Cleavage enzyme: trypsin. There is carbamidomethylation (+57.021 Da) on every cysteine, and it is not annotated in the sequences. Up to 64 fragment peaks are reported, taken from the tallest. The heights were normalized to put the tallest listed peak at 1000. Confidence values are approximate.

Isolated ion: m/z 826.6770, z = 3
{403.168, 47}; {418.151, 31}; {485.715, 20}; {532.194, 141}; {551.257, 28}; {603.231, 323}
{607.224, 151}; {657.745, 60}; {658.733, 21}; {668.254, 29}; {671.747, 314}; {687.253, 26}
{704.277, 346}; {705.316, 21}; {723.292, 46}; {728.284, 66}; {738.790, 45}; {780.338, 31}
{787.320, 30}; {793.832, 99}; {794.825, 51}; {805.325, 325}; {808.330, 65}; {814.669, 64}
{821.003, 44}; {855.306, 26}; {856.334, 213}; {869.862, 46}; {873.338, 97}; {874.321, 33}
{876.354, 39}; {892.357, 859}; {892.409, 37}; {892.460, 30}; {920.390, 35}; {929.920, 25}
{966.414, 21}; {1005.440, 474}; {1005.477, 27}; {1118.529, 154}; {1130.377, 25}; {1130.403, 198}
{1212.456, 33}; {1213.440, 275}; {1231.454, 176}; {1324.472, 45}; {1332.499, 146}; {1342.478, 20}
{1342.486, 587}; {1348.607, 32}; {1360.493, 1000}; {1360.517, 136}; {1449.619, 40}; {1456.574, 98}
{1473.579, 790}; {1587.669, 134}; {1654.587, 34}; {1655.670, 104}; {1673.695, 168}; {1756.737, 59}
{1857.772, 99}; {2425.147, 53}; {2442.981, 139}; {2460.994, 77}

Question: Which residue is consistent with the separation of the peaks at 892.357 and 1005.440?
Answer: The two peaks differ by 113.083; this matches leucine or isoleucine (L/I), residue mass 113.084.

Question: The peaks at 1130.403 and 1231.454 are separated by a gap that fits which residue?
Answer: They sit 101.051 apart, and that matches threonine (T) (residue mass 101.048).

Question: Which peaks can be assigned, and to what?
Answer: 418.15 (y2+) | 532.19 (y3+) | 603.23 (y4+) | 704.28 (y5+) | 805.33 (y6+) | 403.17 (y6++) | 892.36 (y7+) | 1005.44 (y8+) | 1118.53 (y9+) | 1348.61 (y11+) | 1130.40 (b9+) | 1231.45 (b10+) | 1360.49 (b11+) | 1473.58 (b12+) | 793.83 (b13++) | 1673.70 (b14+) | 687.25 (y5-NH3+) | 787.32 (y6-H2O+) | 551.26 (y9-NH3++) | 1213.44 (b10-H2O+) | 607.22 (b10-H2O++) | 1342.49 (b11-H2O+) | 671.75 (b11-H2O++) | 728.28 (b12-H2O++) | 1655.67 (b14-H2O+) | 1756.74 (b15-H2O+) | 1857.77 (b16-H2O+) | 1332.50 (a11+) | 821.00 (precursor-NH3+++)

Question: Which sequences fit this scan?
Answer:
#1 DGVNKDY(ph)EETELISTTANY(ph)R [confident]